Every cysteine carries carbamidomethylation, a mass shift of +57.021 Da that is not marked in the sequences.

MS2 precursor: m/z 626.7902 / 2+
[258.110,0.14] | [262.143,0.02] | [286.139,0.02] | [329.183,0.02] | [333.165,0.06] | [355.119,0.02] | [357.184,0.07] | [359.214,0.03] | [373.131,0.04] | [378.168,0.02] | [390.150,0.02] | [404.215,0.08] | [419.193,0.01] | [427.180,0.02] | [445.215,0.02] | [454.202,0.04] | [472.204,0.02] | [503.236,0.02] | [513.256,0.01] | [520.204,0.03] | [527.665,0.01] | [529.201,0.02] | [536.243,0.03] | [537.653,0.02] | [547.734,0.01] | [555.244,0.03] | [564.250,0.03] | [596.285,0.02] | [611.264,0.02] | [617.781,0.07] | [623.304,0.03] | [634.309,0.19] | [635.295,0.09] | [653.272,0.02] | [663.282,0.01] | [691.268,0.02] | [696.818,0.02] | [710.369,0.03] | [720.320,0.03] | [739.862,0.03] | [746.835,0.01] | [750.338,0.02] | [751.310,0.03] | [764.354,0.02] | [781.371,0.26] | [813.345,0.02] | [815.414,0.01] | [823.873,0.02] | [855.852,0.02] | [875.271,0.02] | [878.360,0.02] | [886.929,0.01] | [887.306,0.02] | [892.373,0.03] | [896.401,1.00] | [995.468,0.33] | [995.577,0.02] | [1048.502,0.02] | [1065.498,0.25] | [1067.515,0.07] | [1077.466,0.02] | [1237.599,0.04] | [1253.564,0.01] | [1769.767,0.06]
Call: GEAVDFTEAADK - high
Chemical formula: C53H81N13O22
Calculated mass: 1251.5619 Da
Matched intensity: 62%
Neutral mass: 1251.566 Da
Order not fixed by the main ion series: G1-A3, D11-K12
Labelled peaks: 896.401: y8, 995.468: y9, 781.371: y7, 634.309: y6, 258.110: b3, 404.215: y4, 357.184: b4, 617.781: p-H2O++, 454.202: b5-H2O, 720.320: b7, 262.143: y2, 378.168: internal-FTE, 286.139: internal-AVD, 764.354: y7-NH3, 329.183: a4, 1048.502: y10-H2O, 472.204: b5

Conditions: Taxon: Flavobacterium johnsoniae. For digestion, trypsin was used. Instrument for these spectra: timsTOF Pro.